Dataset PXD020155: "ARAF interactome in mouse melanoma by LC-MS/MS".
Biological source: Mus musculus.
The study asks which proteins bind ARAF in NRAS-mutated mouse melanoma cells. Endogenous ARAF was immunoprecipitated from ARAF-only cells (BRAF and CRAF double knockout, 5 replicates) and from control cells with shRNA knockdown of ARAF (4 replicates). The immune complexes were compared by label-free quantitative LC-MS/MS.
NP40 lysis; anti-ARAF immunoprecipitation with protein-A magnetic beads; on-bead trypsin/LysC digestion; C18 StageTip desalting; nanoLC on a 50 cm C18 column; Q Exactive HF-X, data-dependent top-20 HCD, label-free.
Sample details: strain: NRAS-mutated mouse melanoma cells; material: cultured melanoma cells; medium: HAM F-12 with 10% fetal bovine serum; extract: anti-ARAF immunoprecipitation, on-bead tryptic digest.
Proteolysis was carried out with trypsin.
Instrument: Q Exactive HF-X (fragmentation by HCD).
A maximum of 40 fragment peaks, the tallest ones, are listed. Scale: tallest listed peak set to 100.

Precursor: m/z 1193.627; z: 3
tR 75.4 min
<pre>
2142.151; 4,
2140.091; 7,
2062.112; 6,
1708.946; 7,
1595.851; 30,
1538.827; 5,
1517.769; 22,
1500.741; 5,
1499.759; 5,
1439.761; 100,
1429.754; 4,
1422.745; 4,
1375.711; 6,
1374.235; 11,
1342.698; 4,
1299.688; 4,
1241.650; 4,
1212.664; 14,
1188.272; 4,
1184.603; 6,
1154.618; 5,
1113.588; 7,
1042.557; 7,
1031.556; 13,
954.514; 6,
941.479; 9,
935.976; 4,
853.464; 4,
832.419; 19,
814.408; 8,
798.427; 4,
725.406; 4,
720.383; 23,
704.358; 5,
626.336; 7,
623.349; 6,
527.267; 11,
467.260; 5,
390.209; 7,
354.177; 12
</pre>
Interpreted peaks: 390.209 y4 | 527.267 y5 +H | 626.336 y6 +V | 725.406 y7 +V | 853.464 y8 +Q | 954.514 y9 +T | 1154.618 y11 +SL | 1241.650 y12 +S | 1342.698 y13 +T | 1439.761 y14 +P | 720.383 y14^2 | 1538.827 y15 +V | 1595.851 y16 +G | 798.427 y16^2 | 1708.946 y17 +I | 2062.112 y20 +PQQ | 1031.556 y20^2 | 1374.235 y27^2 | 704.358 b6 | 832.419 b7 +Q | 1042.557 b9 +PI | 1113.588 b10 +A | 1212.664 b11 +V | 1299.688 b12 +S | 1517.769 b14 +SM | 935.976 b17^2 +PQQ | 2140.091 b20 +IGV | 1422.745 y14-NH3 | 1429.754 y28-NH3^2 | 814.408 b7-H2O | 1499.759 b14-H2O | 1500.741 b14-NH3 | 354.177 int(PQQ) | 467.260 int(PQQI) | 623.349 int(PQQIGV)
Proposed peptide: LEGEFKQPIAVSSMPQQIGVPTSSLTQVVHSAGR
Reliability: 99%
PTMs: none
Monoisotopic mass: 3577.8563 Da
Backbone bonds with an ion: 20 of 33
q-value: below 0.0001
Organism: Mus musculus
Measured neutral mass: 3577.859 Da